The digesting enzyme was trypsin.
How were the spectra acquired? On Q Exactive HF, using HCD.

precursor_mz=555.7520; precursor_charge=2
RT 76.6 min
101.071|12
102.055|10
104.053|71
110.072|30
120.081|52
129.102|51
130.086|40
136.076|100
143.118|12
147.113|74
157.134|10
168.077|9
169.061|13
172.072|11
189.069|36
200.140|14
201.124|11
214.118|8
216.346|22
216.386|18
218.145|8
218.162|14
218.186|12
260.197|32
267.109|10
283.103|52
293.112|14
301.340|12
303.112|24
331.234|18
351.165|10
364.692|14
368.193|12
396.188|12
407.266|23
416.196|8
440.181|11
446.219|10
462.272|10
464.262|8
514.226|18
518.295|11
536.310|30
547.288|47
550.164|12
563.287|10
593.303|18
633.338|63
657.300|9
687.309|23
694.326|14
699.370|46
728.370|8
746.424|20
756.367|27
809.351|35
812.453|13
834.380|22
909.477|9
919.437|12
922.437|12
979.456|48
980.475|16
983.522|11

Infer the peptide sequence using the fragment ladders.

The neutral mass is 1109.489 Da for the 2+ precursor at m/z 555.7520.

From the C-terminus, the y series, with water plus one proton (19.018) as its origin:
y1 147.113: +128.095 = K
y2 260.197: +113.084 = L/I
y3 331.234: +71.037 = A
y5 563.287: +232.053 = maybe C + E; order not shown
y6 694.326: +131.039 = M
y7 809.351: +115.025 = D
y8 922.437: +113.086 = L/I
y9 979.456: +57.019 = G
What remains between the final y ion and the whole peptide (MH+)? 131.04 = M

From these steps alone: MGLDM(232.053 Da)ALK. I and L are not distinguished.

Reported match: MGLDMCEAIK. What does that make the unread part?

- CE: calculated 232.052, observed 232.053
Total: 1109.492 Da calculated, 1109.489 Da from the precursor.

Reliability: 99%
Peaks accounted for:
mz,ion
102.06,imm(E)
104.05,imm(M)
129.10,y1-H2O
130.09,y1-NH3
147.11,y1
189.07,b2
260.20,y2
331.23,y3
563.29,y5
694.33,y6
809.35,y7
922.44,y8
979.46,y9
Likely also present: VNIHEYYLGNMLAK [z=3] - b2 214.12, y4 462.27, b4 464.26, b5 593.30, y6 633.34, y7 746.42, b6 756.37, b7 919.44